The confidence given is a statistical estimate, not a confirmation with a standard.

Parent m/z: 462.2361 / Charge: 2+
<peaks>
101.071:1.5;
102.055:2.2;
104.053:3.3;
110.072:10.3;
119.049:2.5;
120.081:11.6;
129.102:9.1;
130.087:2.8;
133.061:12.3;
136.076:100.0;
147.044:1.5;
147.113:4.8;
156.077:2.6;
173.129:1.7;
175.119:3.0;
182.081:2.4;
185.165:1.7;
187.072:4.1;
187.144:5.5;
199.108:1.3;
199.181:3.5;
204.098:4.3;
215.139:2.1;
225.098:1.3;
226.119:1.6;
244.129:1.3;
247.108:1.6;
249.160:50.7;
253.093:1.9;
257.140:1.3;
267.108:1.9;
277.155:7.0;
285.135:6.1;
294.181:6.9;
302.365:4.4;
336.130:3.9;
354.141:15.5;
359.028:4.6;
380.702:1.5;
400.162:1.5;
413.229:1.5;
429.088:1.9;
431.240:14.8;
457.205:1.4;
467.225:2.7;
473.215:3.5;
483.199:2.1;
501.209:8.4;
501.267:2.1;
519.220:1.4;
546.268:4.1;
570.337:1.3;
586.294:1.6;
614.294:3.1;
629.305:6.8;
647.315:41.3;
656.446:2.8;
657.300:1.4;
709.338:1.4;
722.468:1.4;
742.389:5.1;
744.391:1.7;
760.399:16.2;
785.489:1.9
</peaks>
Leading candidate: YLTDHFK (very strong)
Mods: none | Calculated monoisotopic mass: 922.4549 Da | Bond coverage: 6 of 6 | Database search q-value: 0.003 | Protein: Small ribosomal subunit protein uS15 (rpsO, Q5ZRV7) | Position in protein: 38-44 | Species: Legionella pneumophila
Fragment ions:
m/z 110.072: immonium H
m/z 120.081: immonium F
m/z 129.102: y_1-H2O
m/z 130.087: y_1-NH3
m/z 136.076: immonium Y
m/z 147.113: y_1
m/z 187.144: int LT-CO
m/z 215.139: int LT
m/z 225.098: int DH-CO
m/z 249.160: a_2
m/z 253.093: int DH
m/z 257.140: int HF-CO
m/z 277.155: b_2
m/z 285.135: int HF
m/z 294.181: y_2
m/z 336.130: int TDH-H2O
m/z 354.141: int TDH
m/z 380.702: y_6^2
m/z 400.162: int DHF
m/z 413.229: y_3-H2O
m/z 431.240: y_3
m/z 467.225: int LTDH
m/z 501.209: int TDHF
m/z 546.268: y_4
m/z 629.305: y_5-H2O
m/z 647.315: y_5
m/z 742.389: y_6-H2O
m/z 760.399: y_6

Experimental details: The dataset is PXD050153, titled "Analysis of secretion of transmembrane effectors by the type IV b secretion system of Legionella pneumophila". Species: Legionella pneumophila. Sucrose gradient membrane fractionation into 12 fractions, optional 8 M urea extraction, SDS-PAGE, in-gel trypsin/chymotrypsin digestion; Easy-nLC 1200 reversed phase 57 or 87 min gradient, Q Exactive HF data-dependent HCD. enzyme=trypsin. Fragmentation by HCD.